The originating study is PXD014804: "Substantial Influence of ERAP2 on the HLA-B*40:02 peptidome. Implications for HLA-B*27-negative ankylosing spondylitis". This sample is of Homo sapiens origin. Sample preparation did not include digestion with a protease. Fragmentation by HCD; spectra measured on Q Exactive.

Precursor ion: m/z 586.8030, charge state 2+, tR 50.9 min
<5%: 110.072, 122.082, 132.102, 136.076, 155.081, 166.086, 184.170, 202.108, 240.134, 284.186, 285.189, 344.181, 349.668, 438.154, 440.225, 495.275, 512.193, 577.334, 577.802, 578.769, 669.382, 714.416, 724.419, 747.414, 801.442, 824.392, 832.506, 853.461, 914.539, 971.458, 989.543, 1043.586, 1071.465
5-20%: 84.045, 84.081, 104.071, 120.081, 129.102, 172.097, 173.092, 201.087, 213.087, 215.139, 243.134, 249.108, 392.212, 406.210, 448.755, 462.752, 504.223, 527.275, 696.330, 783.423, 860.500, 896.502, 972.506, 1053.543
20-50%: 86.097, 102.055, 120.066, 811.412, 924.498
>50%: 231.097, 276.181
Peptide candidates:
1) AEM(ox)RPPLIET, probability 0.99
Mods: oxidation on M3
Molecular formula: C50H85N13O17S
Calculated monoisotopic mass: 1171.5907 Da
Precursor error: +0.6 ppm
Explained intensity: 57%
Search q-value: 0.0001
Species: Homo sapiens
Order taken from the database: A1-E2, M3-R4
Peak labels:
y2-H2O: 231.097
b8: 924.498
Imm-L/I: 86.097
b7: 811.412
y1-H2O: 102.055
y1: 120.066
b7^2+: 406.210
int(IE): 243.134
b2: 201.087
a2: 173.092
b8-CH4SO: 860.500
a8: 896.502
b8^2+: 462.752
b9: 1053.543
y2: 249.108
b4: 504.223
Imm-E-H2O: 84.045
b9^2+: 527.275
int(IE-CO): 215.139
a7: 783.423
b7-CH4SO: 747.414
y6: 669.382
precursor-H2O^2+: 577.802
b6^2+: 349.668
b9-CH4SO: 989.543
y3-H2O: 344.181
b4-CH4SO: 440.225